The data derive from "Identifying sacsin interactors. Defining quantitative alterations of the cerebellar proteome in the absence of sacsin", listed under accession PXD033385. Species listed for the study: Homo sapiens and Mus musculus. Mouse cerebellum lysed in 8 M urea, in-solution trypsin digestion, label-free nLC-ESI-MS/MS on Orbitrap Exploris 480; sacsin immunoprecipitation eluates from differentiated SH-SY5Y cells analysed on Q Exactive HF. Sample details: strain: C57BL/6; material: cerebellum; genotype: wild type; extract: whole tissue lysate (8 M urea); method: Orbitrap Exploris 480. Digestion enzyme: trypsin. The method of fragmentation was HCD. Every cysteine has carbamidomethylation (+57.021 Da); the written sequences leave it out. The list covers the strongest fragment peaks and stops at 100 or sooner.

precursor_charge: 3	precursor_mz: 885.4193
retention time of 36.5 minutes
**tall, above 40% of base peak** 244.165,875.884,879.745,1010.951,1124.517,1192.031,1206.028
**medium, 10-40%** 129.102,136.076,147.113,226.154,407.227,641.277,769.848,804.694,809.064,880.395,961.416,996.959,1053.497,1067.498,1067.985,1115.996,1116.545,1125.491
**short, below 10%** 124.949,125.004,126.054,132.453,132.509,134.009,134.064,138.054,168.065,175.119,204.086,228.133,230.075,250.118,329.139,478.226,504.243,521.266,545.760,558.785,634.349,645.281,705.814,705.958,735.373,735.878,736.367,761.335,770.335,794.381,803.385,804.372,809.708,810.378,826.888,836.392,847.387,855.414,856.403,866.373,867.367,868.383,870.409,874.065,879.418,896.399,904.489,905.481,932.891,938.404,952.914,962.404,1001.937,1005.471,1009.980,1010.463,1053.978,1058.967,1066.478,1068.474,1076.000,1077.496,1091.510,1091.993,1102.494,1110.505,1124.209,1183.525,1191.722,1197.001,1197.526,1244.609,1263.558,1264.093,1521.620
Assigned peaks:
  244.17 y2
  1124.52 b19^2
  1206.03 b20^2
  1010.95 b17^2
  875.88 b14^2
  879.75 precursor-17^3
  136.08 Imm-Y
  809.06 y20^3
  1067.50 b18^2
  961.42 b16^2
  996.96 y17-17^2
  129.10 y1-18
  407.23 y3
  147.11 y1
  226.15 y2-18
  1116.00 b19-17^2
  769.85 b12^2
  904.49 y8
  705.81 b11^2
  879.42 precursor-18^3
  1005.47 y17^2
  521.27 y4
  761.34 b12-17^2
  634.35 y5
  867.37 b14-17^2
  932.89 b15^2
  1263.56 b10-18
  1197.53 b20-17^2
  228.13 int. LN
  645.28 b5
  478.23 b8^2
  230.08 b2
  1058.97 b18-17^2
  1244.61 y11
  504.24 y4-17
  1001.94 b17-18^2
  558.79 y10^2
  952.91 b16-17^2
Likeliest peptide: NDVCRPGRYYEQPDNGVLNYPK (0.99)
Theoretical neutral mass: 2653.2343 Da
Precursor error: +0.7 ppm
Explained intensity: 65%
Bond coverage: 13 of 21
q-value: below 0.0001
Residues whose order the peaks leave open: N1-D2, V3-R5, P6-R8, Y9-E11, P13-D14